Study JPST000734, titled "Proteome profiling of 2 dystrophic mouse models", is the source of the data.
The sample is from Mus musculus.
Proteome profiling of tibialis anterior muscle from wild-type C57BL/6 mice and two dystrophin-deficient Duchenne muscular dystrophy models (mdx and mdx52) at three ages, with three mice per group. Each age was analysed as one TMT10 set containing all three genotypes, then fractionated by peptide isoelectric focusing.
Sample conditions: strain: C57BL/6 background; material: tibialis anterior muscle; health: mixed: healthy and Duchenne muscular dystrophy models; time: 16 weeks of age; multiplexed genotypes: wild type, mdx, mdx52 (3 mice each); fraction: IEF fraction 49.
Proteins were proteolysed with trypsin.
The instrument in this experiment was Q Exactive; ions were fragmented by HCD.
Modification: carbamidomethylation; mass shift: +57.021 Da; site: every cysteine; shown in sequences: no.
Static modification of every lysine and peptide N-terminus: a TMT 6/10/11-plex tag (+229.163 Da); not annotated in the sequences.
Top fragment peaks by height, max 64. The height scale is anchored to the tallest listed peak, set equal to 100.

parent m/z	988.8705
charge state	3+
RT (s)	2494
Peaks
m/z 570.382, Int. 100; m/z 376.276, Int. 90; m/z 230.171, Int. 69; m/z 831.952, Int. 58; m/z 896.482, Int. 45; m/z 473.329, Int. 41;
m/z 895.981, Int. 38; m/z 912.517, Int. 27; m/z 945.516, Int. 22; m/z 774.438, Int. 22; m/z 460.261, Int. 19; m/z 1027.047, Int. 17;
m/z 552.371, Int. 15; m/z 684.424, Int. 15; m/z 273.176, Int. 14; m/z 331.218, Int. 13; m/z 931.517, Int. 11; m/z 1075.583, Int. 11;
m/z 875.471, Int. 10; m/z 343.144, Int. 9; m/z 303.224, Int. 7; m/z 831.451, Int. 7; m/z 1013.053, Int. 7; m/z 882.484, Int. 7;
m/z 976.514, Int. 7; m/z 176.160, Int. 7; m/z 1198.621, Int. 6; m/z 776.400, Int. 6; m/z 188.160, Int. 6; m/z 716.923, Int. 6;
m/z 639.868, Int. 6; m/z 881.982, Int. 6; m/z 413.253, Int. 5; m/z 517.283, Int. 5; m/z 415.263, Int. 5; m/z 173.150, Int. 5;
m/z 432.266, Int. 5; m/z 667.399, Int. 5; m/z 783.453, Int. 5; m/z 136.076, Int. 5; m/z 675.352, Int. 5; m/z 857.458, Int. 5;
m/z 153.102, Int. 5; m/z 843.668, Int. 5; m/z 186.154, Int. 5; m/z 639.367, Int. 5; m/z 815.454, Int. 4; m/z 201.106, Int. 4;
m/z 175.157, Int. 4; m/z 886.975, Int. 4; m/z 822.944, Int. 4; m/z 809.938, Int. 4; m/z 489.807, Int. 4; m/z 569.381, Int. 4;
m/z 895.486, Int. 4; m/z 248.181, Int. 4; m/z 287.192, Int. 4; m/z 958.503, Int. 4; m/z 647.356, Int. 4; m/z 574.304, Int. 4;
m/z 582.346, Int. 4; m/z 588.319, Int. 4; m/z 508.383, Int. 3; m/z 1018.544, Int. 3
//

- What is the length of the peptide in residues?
  A total of 21 residues.

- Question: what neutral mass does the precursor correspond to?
  Neutral mass: 2963.590 Da; formula: (m/z − 1.00728) × 3.

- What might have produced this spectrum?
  {"TEGGTTVTVKDDQVYPMNPPK": "very high"}

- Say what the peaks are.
  imm Y 136.08, intact tag 230.17, a1 303.22, b1 331.22, int(PMN) 343.14, y1 376.28, a2 432.27, b2 460.26, y2 473.33, b3 517.28, y3-H2O 552.37, y3 570.38, b4 574.30, int(KDD) 588.32, a5 647.36, y4-NH3 667.40, b5 675.35, y4 684.42, b10++ 716.92, b11++ 774.44, b6 776.40, b12-H2O++ 822.94, b12++ 831.95, b7-H2O 857.46, b7 875.47, b13-H2O++ 886.98, y6-NH3 895.49, b13++ 895.98, b13++ iso1 896.48, y6 912.52, b14++ 945.52, b8-H2O 958.50, b8 976.51, b15++ 1027.05, b9 1075.58

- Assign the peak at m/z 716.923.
  For m/z 716.923, the assignment is b10++: the first 10 residues (TEGGTTVTVK), charge 2+.

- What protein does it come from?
  Myosin-1 (Myh1, Q5SX40), residues 64 to 84.

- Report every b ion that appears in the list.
  b1, b2, b3, b4, b5, b6, b7, b8, b9, b10, b11, b12, b13, b14 and b15.

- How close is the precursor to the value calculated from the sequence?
  The calculated m/z equals 988.8700; accordingly, the error equals +0.5 ppm.